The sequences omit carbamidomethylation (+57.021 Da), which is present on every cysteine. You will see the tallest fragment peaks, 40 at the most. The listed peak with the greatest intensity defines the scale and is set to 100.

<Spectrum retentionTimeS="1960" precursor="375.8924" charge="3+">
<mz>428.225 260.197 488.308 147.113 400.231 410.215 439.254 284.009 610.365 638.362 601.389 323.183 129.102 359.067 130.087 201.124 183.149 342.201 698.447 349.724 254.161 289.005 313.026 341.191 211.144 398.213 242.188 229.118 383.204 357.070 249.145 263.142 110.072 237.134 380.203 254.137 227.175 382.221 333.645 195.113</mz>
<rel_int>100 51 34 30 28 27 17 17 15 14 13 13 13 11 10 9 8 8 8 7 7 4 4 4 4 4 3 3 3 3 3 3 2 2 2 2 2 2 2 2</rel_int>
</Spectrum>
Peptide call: RPSSPLIDIK [99%]
Chemical formula: C50H88N14O15; Precursor mass error: +0.0 ppm; Matched intensity: 88%; Bond coverage: 7 of 9; Protein: Synaptotagmin-17 (SYT17, Q9BSW7); Protein's organism: Homo sapiens; Neutral mass: 1124.655 Da; Residues whose order the peaks leave open: R1-P2, I7-D8
Fragment assignments: 129.102 -> y1-H2O | 130.087 -> y1-NH3 | 147.113 -> y1 | 183.149 -> int. PL-CO | 201.124 -> int. ID-CO | 211.144 -> int. PL | 227.175 -> int. LI | 229.118 -> int. ID | 237.134 -> b2-NH3 | 242.188 -> y2-H2O | 254.137 -> b5-H2O(2+) | 254.161 -> b2 | 260.197 -> y2 | 263.142 -> b5(2+) | 323.183 -> b3-H2O | 341.191 -> b3 | 342.201 -> int. LID | 349.724 -> y6(2+) | 400.231 -> a4 | 410.215 -> b4-H2O | 428.225 -> b4 | 439.254 -> int. PLID | 488.308 -> y4 | 601.389 -> y5 | 610.365 -> a6 | 638.362 -> b6 | 698.447 -> y6

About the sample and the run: The sample comes from Homo sapiens. The protease here was trypsin. Method used for fragmentation: HCD.